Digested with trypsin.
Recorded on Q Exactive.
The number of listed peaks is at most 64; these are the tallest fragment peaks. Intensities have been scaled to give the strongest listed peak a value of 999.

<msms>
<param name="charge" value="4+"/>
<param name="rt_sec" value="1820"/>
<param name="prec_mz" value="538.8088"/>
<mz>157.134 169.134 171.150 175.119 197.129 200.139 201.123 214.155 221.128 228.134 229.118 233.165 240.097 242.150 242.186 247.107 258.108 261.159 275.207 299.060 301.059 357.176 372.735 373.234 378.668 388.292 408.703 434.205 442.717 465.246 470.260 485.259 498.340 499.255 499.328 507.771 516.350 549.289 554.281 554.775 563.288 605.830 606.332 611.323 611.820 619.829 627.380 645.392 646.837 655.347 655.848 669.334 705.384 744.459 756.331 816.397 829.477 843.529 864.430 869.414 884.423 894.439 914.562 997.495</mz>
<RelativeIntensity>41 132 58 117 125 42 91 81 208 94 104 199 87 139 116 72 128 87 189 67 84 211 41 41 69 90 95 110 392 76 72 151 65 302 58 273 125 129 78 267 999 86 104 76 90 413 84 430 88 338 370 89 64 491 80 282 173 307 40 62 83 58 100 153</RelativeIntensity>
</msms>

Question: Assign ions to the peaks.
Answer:
275.207: y2
388.292: y3
516.350: y4
645.392: y5
744.459: y6
372.735: y6 2+
843.529: y7
914.562: y8
884.423: b8
442.717: b8 2+
499.255: b9 2+
563.288: b10 2+
619.829: b11 2+
655.347: b12 2+
470.260: b13 3+
498.340: y4-H2O
499.328: y4-NH3
627.380: y5-H2O
434.205: b8-NH3 2+
554.281: b10-H2O 2+
554.775: b10-NH3 2+
646.837: b12-NH3 2+
169.134: internal-PV-CO
197.129: internal-PV
201.123: internal-DI-CO
214.155: internal-IQ-CO
229.118: internal-DI
240.097: internal-EQ-H2O
242.150: internal-IQ
242.186: internal-LK
258.108: internal-EQ
357.176: internal-DIQ
655.848: b12 2+ isotope

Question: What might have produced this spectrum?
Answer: KPVGYSHDIQLAVVEQLKK
How sure: firm